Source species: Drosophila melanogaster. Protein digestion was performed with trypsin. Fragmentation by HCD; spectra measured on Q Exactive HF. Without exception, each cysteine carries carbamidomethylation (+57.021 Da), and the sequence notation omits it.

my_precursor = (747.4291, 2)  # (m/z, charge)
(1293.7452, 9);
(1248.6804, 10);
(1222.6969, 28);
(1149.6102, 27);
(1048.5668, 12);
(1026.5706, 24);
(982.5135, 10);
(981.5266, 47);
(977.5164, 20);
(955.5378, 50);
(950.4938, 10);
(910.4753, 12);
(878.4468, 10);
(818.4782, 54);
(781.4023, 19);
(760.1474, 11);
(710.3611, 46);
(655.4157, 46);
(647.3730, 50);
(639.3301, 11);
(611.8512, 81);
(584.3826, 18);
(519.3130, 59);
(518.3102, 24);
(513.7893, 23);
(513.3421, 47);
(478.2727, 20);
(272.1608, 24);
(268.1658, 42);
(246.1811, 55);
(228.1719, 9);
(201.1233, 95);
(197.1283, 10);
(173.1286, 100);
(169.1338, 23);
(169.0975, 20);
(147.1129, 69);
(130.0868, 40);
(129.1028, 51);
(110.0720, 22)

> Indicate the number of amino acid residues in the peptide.
15 residues long.

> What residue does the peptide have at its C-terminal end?
Lysine (K)

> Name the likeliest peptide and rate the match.
TVAPVAHYAAPAVVK (high, 99%)

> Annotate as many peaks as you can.
* 110.0720 = imm. H
* 129.1028 = y1-H2O
* 130.0868 = y1-NH3
* 147.1129 = y1
* 169.0975 = internal AP
* 169.1338 = internal PV-CO
* 173.1286 = a2
* 197.1283 = internal PV
* 201.1233 = b2
* 228.1719 = y2-H2O
* 246.1811 = y2
* 268.1658 = internal VAP
* 272.1608 = b3
* 478.2727 = y9++
* 513.3421 = y5
* 513.7893 = y10++
* 584.3826 = y6
* 611.8512 = y12++
* 639.3301 = internal PVAHYA
* 647.3730 = y13++
* 655.4157 = y7
* 818.4782 = y8
* 910.4753 = b9
* 955.5378 = y9
* 981.5266 = b10
* 1026.5706 = y10
* 1149.6102 = b12
* 1222.6969 = y12
* 1248.6804 = b13
* 1293.7452 = y13

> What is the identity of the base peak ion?
Ion: a2. m/z: 173.1286. Corresponds to the first 2 residues (TV), charge 1+, minus CO.